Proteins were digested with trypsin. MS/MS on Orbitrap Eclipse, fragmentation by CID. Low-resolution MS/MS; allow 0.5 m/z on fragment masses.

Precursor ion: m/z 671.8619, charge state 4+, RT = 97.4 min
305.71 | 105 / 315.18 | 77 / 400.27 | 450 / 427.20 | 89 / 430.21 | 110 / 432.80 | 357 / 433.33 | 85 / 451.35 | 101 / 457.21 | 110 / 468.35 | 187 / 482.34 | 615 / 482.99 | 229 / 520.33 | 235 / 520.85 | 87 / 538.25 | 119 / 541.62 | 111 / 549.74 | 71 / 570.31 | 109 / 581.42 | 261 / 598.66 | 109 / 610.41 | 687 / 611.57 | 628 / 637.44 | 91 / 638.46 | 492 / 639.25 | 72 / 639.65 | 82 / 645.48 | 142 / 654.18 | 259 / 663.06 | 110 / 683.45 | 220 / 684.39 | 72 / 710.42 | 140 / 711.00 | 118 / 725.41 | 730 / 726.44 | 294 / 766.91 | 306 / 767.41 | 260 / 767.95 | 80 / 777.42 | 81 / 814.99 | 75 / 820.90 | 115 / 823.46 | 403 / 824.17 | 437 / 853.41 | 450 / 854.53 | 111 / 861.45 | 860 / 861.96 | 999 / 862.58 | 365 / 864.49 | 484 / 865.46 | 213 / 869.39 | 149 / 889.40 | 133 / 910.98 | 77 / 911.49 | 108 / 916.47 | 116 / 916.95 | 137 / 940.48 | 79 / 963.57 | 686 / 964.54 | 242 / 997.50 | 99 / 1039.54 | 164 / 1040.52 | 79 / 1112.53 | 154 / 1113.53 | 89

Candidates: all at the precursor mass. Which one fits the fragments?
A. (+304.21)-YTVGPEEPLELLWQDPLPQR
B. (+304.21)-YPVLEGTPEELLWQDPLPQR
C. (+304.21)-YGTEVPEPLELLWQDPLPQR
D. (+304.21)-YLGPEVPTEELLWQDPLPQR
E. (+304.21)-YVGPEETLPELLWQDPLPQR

D - (+304.21)-YLGPEVPTEELLWQDPLPQR. Matched b and y ions by option: 9 for A, 12 for B, 11 for C, 15 for D and 9 for E.

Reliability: near certain, 99%
Peak identities:
mz,ion
305.71,y5++
400.27,y3
468.35,b1
520.33,y8++
581.42,b2
610.41,y5
638.46,b3
710.42,b10++
725.41,y6
726.44,y6 isotope
766.91,b11++
823.46,b12++
853.41,y7
854.53,y7 isotope
861.45,y14++
864.49,b5
865.46,b5 isotope
910.98,y15++
916.47,b13++
963.57,b6
964.54,b6 isotope
1039.54,y8
1040.52,y8 isotope